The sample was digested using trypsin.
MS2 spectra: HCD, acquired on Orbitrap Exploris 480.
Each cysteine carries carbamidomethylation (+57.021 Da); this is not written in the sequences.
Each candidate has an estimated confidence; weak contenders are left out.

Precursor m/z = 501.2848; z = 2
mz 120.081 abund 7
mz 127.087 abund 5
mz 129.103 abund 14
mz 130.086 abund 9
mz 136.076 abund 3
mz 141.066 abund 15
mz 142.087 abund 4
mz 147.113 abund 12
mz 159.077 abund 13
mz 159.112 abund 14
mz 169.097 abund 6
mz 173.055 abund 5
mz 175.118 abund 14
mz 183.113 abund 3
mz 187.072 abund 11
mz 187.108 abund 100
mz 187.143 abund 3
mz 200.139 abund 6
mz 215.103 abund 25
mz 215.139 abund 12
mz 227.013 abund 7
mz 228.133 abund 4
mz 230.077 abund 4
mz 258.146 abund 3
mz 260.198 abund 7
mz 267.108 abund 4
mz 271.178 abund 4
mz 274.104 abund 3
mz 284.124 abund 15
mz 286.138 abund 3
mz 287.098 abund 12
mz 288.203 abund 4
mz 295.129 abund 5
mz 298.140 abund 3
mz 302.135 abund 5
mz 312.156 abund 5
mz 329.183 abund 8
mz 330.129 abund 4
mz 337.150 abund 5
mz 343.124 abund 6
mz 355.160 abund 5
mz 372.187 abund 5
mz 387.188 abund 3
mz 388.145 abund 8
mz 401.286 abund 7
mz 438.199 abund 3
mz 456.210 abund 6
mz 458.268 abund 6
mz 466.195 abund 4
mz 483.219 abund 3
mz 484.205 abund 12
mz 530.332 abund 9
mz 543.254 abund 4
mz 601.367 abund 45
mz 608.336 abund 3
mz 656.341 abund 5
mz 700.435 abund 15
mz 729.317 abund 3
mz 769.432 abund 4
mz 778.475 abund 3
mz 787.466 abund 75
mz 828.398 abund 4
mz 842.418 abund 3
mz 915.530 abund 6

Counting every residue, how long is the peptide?
9 residues in total.

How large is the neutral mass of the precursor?
Computed: 1000.555 Da. Method: (m/z − 1.00728) × 2.

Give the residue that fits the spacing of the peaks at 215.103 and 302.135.
gap=87.032; residue=serine (S); residue mass=87.032

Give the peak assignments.
  175.12 y1
  288.20 y2
  401.29 y3
  530.33 y4
  601.37 y5
  700.44 y6
  787.47 y7
  215.10 b2
  302.14 b3
  271.18 y2-NH3
  284.12 b3-H2O
  187.11 a2
  258.15 int SVA
  387.19 int SVAE

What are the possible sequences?
DVSVAELLR
Probability correct: 0.99

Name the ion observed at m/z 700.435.
m/z 700.435 is identified as y6, representing the last 6 residues (VAELLR), charge 1+.

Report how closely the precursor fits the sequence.
Since the calculated m/z is 501.2849, the error works out to -0.3 ppm.

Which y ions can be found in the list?
y1, y2, y3, y4, y5, y6 and y7.

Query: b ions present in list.
b2 and b3.